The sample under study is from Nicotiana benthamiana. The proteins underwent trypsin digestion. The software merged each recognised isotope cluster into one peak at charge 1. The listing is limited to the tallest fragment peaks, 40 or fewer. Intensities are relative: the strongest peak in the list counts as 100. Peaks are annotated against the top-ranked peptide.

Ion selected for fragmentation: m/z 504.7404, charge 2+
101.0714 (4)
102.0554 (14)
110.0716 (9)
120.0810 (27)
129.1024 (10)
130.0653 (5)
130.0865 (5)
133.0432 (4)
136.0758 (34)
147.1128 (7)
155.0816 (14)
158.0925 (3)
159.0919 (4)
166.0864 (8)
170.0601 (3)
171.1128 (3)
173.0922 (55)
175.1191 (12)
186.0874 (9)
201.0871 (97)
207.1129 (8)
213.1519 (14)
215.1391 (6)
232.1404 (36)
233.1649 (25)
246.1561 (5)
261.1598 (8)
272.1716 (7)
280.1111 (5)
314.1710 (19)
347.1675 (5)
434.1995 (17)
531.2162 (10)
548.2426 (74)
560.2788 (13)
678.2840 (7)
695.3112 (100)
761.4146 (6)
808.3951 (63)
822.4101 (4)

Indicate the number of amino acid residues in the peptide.
Number of residues: 9.

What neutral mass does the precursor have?
Subtract 1.00728 from the m/z and multiply the result by 2: 1007.466 Da.

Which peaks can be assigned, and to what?
102.0554	imm(E)
120.0810	imm(F)
158.0925	y1-NH3+
173.0922	a2+
175.1191	y1+
201.0871	b2+
232.1404	y2+
233.1649	int(LF-CO)
261.1598	int(LF)
314.1710	b3+
347.1675	y3+
434.1995	y4+
531.2162	y5-NH3+
548.2426	y5+
678.2840	y6-NH3+
695.3112	y6+
808.3951	y7+

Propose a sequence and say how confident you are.
AELFNSDGR, probability 99%

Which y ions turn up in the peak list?
y1, y2, y3, y4, y5, y6 and y7.

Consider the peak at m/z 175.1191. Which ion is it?
At m/z 175.1191 the ion is y1+, which denotes the last residue (R), charge 1+.

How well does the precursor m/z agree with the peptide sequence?
Theory gives m/z 504.7409; the error is then -1.0 ppm.